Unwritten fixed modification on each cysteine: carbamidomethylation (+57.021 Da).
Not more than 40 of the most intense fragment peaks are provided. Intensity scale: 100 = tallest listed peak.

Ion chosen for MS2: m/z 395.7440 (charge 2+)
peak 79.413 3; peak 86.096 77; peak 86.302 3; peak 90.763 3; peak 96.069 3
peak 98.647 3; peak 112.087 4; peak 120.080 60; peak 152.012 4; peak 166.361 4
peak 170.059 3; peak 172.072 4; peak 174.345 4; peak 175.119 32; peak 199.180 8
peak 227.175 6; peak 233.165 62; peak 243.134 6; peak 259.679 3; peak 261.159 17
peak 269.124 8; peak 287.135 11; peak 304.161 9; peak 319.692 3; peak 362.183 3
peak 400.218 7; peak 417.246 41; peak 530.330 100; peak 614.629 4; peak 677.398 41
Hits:
1. IGFVINK [50%]
2. IFGVINK [5%]
Two adjacent residues could be the other way round.
Fragment annotation (first sequence):
530.330 b5
86.096 imm(L/I)
120.080 imm(F)
677.398 y6
417.246 b4
261.159 y2

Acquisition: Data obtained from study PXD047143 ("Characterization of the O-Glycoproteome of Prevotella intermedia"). organism=Prevotella intermedia ATCC 25611 = DSM 20706. Sample conditions: strain: ATCC 25611. Cleaved with trypsin. Which instrument? Orbitrap Fusion Lumos.